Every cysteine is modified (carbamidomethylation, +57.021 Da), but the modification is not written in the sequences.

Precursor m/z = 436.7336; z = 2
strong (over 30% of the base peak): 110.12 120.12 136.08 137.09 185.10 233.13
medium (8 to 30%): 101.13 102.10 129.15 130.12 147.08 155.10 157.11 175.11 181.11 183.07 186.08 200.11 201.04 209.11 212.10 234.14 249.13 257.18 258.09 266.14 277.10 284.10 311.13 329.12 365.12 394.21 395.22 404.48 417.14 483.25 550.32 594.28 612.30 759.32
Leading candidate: LFEAQEK[Label:13C(6)15N(2)] (prob. 99%)
Modifications: a heavy SILAC label on K7
Monoisotopic mass: 871.4531 Da
Precursor error: -0.5 ppm
Bond coverage: 5 of 6
Protein match: Cysteine--tRNA ligase, cytoplasmic (CARS1, P49589)
Neutral mass: 871.453 Da
Residues the ladder does not order: A4-Q5
Ions assigned: {"120.12": "imm F", "155.10": "y1", "233.13": "a2", "266.14": "y2-H2O", "284.10": "y2", "394.21": "y3-H2O", "395.22": "y3-NH3", "483.25": "y4", "594.28": "y5-H2O", "612.30": "y5", "759.32": "y6"}

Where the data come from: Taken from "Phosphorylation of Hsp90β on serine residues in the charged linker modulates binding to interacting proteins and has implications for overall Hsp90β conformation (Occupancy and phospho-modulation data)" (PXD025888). In terms of species, the sample is from Homo sapiens. Analysis was carried out on Orbitrap Fusion. Fragment m/z values are accurate only to about 0.5.